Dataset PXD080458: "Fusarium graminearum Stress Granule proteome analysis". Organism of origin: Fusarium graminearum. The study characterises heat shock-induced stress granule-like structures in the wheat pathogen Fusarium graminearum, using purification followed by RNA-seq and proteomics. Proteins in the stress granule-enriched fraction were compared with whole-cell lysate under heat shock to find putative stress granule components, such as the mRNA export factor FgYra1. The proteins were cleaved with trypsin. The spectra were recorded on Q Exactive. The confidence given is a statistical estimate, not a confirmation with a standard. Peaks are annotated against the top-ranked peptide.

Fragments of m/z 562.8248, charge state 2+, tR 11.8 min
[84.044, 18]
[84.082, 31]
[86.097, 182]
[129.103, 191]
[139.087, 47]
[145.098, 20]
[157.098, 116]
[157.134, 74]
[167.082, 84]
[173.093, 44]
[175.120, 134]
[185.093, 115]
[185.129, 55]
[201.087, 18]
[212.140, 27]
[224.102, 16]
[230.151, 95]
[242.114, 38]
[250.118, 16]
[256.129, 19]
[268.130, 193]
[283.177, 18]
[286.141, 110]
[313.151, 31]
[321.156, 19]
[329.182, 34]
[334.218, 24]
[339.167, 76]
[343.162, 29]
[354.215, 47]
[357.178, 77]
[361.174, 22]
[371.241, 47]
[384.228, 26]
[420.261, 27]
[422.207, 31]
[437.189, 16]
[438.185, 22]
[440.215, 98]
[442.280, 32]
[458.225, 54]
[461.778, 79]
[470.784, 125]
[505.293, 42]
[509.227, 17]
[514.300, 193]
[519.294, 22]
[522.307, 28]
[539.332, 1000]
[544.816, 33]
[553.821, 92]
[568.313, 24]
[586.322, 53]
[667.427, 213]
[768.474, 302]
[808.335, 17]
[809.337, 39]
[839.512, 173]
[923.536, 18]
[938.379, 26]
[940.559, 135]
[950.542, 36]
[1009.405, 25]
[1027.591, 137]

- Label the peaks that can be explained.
  y1: 175.12
y3: 371.24
y4: 442.28
y5: 539.33
y6: 667.43
y6^2: 334.22
y7: 768.47
y8: 839.51
y8^2: 420.26
y9: 940.56
y9^2: 470.78
y10: 1027.59
y10^2: 514.30
b2: 185.09
b3: 286.14
b4: 357.18
b5: 458.23
b6: 586.32
b10: 950.54
y3-17: 354.22
y5-17: 522.31
y9-17: 923.54
y9-18^2: 461.78
y10-18^2: 505.29
b2-18: 167.08
b3-18: 268.13
b4-18: 339.17
b5-18: 440.22
b6-18: 568.31
a2: 157.10
a4: 329.18
parent-18^2: 553.82
int(TA-28): 145.10
int(TA): 173.09
int(TK-18): 212.14
int(TK): 230.15
int(STAT): 361.17
immonium K-17: 84.08

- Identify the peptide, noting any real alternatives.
  1) PSTATKPAPVR (0.99)

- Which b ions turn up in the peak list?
  b2, b3, b4, b5, b6 and b10.

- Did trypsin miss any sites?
  None.